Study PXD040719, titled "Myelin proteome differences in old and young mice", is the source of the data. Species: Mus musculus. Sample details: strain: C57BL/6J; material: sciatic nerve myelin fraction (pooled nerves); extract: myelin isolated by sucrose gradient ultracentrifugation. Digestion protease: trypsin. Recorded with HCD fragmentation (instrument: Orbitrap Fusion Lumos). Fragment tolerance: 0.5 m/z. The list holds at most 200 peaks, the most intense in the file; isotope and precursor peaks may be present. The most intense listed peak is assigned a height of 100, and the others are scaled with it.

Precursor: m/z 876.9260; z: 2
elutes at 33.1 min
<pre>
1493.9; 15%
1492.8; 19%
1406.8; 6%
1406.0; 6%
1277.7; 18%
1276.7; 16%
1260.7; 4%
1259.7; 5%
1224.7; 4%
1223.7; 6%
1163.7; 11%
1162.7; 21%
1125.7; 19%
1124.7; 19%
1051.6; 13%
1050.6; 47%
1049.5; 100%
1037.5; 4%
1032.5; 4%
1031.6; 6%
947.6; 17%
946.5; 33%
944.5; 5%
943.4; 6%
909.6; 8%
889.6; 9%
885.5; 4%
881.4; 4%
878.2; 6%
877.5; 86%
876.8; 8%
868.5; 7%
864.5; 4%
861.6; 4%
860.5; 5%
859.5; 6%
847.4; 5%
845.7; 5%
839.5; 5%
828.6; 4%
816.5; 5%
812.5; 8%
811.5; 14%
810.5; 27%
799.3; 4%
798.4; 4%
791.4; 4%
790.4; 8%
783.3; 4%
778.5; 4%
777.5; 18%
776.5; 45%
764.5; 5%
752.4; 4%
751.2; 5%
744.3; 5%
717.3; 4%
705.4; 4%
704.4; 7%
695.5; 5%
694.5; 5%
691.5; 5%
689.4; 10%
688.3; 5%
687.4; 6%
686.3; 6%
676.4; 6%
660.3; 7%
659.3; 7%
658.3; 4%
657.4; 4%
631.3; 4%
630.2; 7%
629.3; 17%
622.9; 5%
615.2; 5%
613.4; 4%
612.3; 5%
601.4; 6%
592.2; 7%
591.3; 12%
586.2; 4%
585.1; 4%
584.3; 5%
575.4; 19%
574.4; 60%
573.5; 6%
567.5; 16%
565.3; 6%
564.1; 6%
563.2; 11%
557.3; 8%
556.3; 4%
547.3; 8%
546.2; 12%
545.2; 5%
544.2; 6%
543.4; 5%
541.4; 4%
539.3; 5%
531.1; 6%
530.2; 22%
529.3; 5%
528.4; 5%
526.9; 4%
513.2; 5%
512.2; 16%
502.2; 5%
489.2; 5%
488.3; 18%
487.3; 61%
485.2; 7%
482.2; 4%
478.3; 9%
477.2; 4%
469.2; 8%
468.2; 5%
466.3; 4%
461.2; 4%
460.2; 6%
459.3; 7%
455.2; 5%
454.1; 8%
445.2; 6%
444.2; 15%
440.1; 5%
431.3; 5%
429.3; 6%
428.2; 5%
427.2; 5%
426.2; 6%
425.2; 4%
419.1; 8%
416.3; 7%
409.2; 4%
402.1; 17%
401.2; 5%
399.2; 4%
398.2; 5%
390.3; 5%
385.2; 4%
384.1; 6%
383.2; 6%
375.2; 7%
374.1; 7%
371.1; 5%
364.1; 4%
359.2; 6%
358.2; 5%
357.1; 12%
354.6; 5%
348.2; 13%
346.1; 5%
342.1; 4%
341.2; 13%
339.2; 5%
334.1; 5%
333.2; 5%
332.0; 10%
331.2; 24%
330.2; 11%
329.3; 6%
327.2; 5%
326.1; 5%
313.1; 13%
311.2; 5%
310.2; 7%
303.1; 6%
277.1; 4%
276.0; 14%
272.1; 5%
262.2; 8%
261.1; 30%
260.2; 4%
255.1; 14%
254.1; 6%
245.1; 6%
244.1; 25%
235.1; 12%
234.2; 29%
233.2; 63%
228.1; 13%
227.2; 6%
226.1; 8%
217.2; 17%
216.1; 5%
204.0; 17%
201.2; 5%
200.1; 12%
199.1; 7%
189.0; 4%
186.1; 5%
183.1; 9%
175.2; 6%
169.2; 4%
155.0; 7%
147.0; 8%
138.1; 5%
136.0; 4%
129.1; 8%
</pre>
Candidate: IFSENICGLSDSPGVSK
Probability correct: 0.99
Competing matches: none in contention
Mods: none | Calculated monoisotopic mass: 1751.8400 Da | Backbone bonds with an ion: 13 of 16 | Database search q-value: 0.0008 | From protein: Myosin-binding protein C, fast-type (Mybpc2, Q5XKE0) | Position in protein: 1001-1017 | Taxon: Mus musculus | Measured neutral mass: 1751.837 Da | Order not fixed by the main ion series: I1-F2, G14-V15, S16-K17
Peaks accounted for: [(234.2, "y2 +SK"), (390.3, "y4 +GV"), (487.3, "y5 +P"), (574.4, "y6 +S"), (689.4, "y7 +D"), (776.5, "y8 +S"), (889.6, "y9 +L"), (946.5, "y10 +G"), (1049.5, "y11 +C"), (1162.7, "y12 +I"), (1276.7, "y13 +N"), (1492.8, "y15 +SE"), (261.1, "b2 +IF"), (348.2, "b3 +S"), (477.2, "b4 +E"), (591.3, "b5 +N"), (704.4, "b6 +I"), (129.1, "y1-H2O"), (217.2, "y2-NH3"), (556.3, "y6-H2O"), (557.3, "y6-NH3"), (330.2, "b3-H2O"), (459.3, "b4-H2O"), (686.3, "b6-H2O"), (687.4, "b6-NH3"), (790.4, "b7-NH3"), (847.4, "b8-NH3"), (233.2, "a2"), (563.2, "a5"), (676.4, "a6"), (488.3, "y5 isotope"), (575.4, "y6 isotope"), (705.4, "b6 isotope"), (777.5, "y8 isotope"), (791.4, "b7-NH3 isotope"), (947.6, "y10 isotope"), (1050.6, "y11 isotope"), (1163.7, "y12 isotope"), (1493.9, "y15 isotope")]